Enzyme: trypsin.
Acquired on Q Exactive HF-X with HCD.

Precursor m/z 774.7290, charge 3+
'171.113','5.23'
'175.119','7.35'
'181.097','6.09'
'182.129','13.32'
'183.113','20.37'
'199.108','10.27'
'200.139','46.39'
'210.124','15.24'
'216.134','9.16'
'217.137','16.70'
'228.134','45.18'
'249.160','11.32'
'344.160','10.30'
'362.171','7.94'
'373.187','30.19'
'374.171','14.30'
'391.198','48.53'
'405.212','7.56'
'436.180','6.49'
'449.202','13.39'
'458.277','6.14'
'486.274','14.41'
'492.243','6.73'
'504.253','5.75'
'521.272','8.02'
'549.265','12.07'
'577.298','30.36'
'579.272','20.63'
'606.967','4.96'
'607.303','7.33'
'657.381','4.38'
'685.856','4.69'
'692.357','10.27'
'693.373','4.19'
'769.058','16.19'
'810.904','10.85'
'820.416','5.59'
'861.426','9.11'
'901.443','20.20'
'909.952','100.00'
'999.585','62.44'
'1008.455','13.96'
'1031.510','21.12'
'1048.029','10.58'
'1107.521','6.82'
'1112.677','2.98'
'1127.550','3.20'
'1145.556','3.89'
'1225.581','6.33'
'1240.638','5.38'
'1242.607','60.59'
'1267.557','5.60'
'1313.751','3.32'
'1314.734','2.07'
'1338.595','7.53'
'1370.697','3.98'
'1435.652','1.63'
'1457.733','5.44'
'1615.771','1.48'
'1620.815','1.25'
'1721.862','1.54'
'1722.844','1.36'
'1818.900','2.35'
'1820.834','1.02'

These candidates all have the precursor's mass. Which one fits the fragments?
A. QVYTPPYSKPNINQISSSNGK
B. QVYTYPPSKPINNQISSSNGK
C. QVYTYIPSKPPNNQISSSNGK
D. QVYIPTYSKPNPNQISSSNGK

D. The matched b and y ions number 8 for A, 8 for B, 13 for C and 18 for D.

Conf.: 99%
Annotated peaks:
171.113: int. PT-CO
181.097: int. PT-H2O
199.108: int. PT
200.139: a(2)+
210.124: b(2)-H2O+
216.134: int. SK
228.134: b(2)+
344.160: int. PTY-H2O
362.171: int. PTY
373.187: b(3)-H2O+
374.171: b(3)-NH3+
391.198: b(3)+
405.212: y(4)+
449.202: int. PTYS
486.274: b(4)-H2O+
492.243: y(5)+
577.298: int. PTYSK
579.272: y(6)+
685.856: y(13)++
692.357: y(7)+
769.058: precursor-NH3+++
810.904: y(15)++
820.416: y(8)+
861.426: y(16)++
901.443: y(17)-NH3++
909.952: y(17)++
1031.510: y(10)+
1048.029: y(19)++
1127.550: y(11)-H2O+
1145.556: y(11)+
1225.581: y(12)-NH3+
1242.607: y(12)+
1370.697: y(13)+
1457.733: y(14)+
1818.900: y(17)+